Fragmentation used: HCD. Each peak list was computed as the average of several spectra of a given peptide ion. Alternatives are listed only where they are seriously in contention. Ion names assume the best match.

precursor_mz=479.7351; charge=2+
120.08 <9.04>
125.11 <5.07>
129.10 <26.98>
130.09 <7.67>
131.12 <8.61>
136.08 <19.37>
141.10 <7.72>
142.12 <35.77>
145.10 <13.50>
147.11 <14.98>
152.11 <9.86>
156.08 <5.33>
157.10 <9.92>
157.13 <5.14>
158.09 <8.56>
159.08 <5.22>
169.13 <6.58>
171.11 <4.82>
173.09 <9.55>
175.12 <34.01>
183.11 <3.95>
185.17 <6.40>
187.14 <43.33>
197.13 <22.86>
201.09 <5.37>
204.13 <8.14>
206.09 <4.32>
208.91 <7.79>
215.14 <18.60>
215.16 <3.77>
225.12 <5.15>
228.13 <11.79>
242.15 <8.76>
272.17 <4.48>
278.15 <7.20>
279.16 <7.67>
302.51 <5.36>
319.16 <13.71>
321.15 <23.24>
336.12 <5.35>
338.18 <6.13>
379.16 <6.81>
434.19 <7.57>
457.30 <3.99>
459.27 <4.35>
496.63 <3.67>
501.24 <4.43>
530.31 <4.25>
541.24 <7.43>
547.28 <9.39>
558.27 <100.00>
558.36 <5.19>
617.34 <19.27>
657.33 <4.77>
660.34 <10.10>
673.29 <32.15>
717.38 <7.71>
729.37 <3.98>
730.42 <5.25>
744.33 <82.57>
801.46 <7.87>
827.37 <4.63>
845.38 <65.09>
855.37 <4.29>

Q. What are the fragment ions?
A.
- Imm-Y, 136.08
- internal TA-CO, 145.10
- y_1-NH3, 158.09
- internal TA, 173.09
- y_1, 175.12
- a_2, 187.14
- b_2-H2O, 197.13
- b_2, 215.14
- y_2-NH3, 321.15
- internal DGY, 336.12
- y_2, 338.18
- y_3, 501.24
- y_4-NH3, 541.24
- y_4, 558.27
- y_5, 673.29
- y_6, 744.33
- y_7-H2O, 827.37
- y_7, 845.38

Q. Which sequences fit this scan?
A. ITADGYYR (prob. 99%)